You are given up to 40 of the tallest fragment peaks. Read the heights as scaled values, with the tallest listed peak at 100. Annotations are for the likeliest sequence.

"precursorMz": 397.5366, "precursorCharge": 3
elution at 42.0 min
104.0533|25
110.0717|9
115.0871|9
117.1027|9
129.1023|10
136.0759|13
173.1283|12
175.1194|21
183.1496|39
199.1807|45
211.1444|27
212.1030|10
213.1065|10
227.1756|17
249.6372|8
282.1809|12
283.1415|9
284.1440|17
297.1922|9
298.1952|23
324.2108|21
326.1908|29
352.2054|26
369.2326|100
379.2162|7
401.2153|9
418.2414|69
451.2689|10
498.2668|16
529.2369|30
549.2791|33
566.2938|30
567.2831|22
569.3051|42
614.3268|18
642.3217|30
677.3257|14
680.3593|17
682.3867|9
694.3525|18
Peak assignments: 175.1194 y1; 418.2414 y4; 549.2791 y5; 529.2369 b4; 642.3217 b5; 401.2153 y4-17; 614.3268 a5; 104.0533 immonium M
Best hit: ERENLMGSVR
Estimated probability: 0.90
Modified residues: none
Formula: C47H83N17O17S
Cleavages seen: 4 of 9
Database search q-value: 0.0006
Residues the ladder does not order: E1-N4, G7-V9

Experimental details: Organism: Mus musculus. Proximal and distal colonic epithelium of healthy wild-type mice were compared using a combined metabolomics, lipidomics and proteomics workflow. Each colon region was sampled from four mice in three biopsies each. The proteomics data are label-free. The sample: genotype: wild type; health: healthy. Digestion: trypsin. Acquisition details: instrument Q Exactive HF-X, fragmentation HCD.